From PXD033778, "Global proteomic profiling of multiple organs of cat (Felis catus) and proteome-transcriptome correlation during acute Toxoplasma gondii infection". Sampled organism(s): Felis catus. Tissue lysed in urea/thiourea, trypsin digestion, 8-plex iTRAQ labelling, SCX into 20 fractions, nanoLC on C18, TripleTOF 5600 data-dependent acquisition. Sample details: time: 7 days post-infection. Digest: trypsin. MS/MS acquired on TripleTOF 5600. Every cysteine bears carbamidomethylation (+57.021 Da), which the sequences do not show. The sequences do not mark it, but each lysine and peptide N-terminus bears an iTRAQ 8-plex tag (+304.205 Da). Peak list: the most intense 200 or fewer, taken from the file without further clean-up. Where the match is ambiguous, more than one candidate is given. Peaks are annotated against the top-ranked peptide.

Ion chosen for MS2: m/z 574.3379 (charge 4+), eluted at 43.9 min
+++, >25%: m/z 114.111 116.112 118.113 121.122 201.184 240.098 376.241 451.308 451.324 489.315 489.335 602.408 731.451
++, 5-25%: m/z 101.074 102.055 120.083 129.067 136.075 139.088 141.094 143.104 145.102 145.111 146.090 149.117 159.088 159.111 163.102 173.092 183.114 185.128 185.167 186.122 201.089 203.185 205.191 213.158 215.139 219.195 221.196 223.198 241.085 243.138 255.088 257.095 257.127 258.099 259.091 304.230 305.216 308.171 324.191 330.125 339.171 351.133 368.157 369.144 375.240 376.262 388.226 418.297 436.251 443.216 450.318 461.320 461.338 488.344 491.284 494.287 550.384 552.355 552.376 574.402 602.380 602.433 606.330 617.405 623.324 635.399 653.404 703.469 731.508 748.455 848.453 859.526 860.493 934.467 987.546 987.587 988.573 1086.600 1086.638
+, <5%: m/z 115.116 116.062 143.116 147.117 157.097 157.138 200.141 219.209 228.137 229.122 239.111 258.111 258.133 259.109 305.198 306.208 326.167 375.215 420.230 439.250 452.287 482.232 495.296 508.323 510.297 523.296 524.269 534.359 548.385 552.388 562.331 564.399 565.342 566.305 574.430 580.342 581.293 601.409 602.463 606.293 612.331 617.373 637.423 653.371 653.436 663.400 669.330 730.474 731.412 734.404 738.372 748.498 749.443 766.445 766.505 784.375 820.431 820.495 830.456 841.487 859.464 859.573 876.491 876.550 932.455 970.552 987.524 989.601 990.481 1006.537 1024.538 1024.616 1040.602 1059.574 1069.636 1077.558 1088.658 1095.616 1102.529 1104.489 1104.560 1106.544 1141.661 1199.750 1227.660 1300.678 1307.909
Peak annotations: y(1) 451.32, y(2) 552.38, y(3) 653.40, y(4) 766.51, y(7) 1095.62, b(2) 489.34, b(3) 602.41, b(4) 731.45, b(5) 859.53, b(6) 987.59, b(7) 1086.64, b(8) 1199.75, y(2)-H2O 534.36, y(3)-H2O 635.40, y(4)-H2O 748.50, y(4)-NH3²⁺ 375.24, b(6)-NH3 970.55, b(7)-NH3 1069.64, a(2) 461.34, a(4) 703.47, int LAEE 443.22, Imm-E 102.06, cleaved tag 305.22, reporter ion 114.11, reporter ion 115.12, reporter ion 116.11, reporter ion 118.11, reporter ion 121.12
Assignment: AILEQQVLAEELTTK
Est. probability: 99%
Modified residues: only the fixed ones | Elemental formula: C88[13C]14H176N24[15N]2O32 | Precursor mass error: -5.6 ppm | Cleavages seen: 11 of 14 | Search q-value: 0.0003 | From protein: Microtubule actin crosslinking factor 1 (MACF1, A0ABI8AGN4) | Residues: 1495-1509 | Measured neutral mass: 2293.322 Da